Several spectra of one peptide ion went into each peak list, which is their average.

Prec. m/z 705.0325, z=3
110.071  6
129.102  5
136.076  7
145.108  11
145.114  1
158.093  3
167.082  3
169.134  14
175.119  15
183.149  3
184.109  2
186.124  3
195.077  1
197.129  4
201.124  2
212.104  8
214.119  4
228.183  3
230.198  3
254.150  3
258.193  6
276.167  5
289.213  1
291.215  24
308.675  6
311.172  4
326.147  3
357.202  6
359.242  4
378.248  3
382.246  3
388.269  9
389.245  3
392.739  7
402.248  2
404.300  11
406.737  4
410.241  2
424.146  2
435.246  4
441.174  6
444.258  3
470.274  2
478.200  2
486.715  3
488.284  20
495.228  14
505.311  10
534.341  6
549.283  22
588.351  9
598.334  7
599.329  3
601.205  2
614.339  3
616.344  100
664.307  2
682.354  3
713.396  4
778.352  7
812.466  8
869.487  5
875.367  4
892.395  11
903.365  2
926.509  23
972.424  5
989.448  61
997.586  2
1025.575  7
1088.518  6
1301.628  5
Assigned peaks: 175.119 [y1 +R]; 276.167 [y2 +T]; 549.283 [y4 +C[+57.0215]I]; 664.307 [y5 +D]; 778.352 [y6 +N]; 892.395 [y7 +N]; 989.448 [y8 +P]; 495.228 [y8++]; 1088.518 [y9 +V]; 1301.628 [y12 +GGV]; 258.193 [b1 +[+144.1021]-L]; 359.242 [b2 +T]; 488.284 [b3 +E]; 616.344 [b4 +Q]; 713.396 [b5 +P]; 812.466 [b6 +V]; 869.487 [b7 +G]; 926.509 [b8 +G]; 1025.575 [b9 +V]; 158.093 [y1-NH3]; 186.124 [y3-H2O++]; 875.367 [y7-NH3]; 972.424 [y8-NH3]; 486.715 [y8-NH3++]; 470.274 [b3-H2O]; 598.334 [b4-H2O]; 230.198 [a1]; 588.351 [a4]; 997.586 [a9]; 169.134 [int PV-CO]; 184.109 [int PN-CO]; 197.129 [int PV]; 212.104 [int PN]; 214.119 [int VGG]; 254.150 [int PVG]; 311.172 [int VPN]; 326.147 [int PNN]; 410.241 [int VVPN]; 441.174 [int PNND]; 601.205 [int PNNDC[+57.0215]]; 145.108 [whole tag]; 599.329 [b4-H2O 13C]
Best candidate: [+144.1021]-LTEQPVGGVVPNNDC[+57.0215]ITR - firm, 99%
Modifications: an iTRAQ 4-plex tag on the N-terminus and carbamidomethylation on C15
Bonds covered: 16 of 17

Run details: Derived from Plasmodium falciparum. MS2 fragmentation method: HCD.